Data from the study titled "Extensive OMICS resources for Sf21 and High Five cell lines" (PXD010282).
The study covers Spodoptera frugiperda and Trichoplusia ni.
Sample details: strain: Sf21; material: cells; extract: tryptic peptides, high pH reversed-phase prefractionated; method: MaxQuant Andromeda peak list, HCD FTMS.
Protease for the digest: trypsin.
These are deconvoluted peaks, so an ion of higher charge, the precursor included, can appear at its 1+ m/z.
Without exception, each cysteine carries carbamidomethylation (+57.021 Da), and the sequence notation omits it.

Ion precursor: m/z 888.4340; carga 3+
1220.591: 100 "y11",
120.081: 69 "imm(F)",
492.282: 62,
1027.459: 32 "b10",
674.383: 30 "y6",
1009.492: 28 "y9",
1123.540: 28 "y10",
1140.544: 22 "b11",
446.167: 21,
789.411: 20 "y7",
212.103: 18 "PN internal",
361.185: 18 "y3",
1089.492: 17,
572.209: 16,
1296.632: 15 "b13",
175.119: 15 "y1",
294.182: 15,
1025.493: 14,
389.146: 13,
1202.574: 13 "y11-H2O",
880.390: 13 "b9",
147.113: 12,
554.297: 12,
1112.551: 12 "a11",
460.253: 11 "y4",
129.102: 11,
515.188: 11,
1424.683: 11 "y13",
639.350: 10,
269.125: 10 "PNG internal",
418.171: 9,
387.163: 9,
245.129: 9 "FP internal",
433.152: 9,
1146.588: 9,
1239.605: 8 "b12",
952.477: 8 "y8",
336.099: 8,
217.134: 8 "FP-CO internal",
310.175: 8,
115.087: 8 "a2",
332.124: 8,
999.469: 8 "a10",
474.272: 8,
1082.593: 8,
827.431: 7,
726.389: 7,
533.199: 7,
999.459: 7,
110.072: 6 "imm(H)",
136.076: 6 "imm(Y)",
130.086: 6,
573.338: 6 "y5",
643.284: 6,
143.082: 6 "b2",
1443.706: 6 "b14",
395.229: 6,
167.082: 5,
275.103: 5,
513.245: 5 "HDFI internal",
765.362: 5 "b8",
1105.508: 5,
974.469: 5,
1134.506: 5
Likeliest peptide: AAQTANAHDFIVGFPNGYDTLVGER
Confidence: firm, 99%
Chemical formula: C118H175N33O38; Calculated mass: 2662.2776 Da; Precursor error: +1.0 ppm; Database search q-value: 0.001; Measured neutral mass: 2662.280 Da; Order taken from the database: Q3-H8, G23-E24